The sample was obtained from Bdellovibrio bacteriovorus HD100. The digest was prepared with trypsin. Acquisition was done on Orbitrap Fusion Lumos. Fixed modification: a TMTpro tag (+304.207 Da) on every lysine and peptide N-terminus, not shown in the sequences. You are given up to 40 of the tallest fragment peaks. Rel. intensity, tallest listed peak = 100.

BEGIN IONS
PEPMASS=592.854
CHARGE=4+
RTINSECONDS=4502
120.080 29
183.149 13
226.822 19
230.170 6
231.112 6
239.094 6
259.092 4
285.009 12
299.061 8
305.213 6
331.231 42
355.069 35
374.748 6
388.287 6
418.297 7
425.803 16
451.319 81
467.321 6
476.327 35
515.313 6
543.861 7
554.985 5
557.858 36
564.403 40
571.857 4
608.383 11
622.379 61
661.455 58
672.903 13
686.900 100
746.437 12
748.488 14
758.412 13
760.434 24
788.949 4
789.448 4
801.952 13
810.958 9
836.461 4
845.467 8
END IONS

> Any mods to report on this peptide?
None to report.

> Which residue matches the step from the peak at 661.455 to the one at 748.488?
The residue matching the gap of 87.033 is serine (S), residue mass 87.032.

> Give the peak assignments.
y1 +K = 451.319 | y2 +L = 564.403 | y3 +P = 661.455 | y3++ = 331.231 | y4 +S = 748.488 | y4++ = 374.748 | b1 +L = 418.297 | b2++ +K = 425.803 | b3++ +T = 476.327 | b4++ +Y = 557.858 | b5++ +E = 622.379 | b6++ +E = 686.900 | b7++ +F = 760.434 | b8++ +T = 810.958 | b3-H2O++ = 467.321 | b8-H2O++ = 801.952 | b9-H2O++ = 845.467 | int. EE = 259.092 | F immonium = 120.080 | cleaved tag = 305.213

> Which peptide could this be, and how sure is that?
LKTYEEFTSPLK
ID confidence: 99%

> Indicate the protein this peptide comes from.
Adenylate kinase (adk, P61115), residues 170 to 181.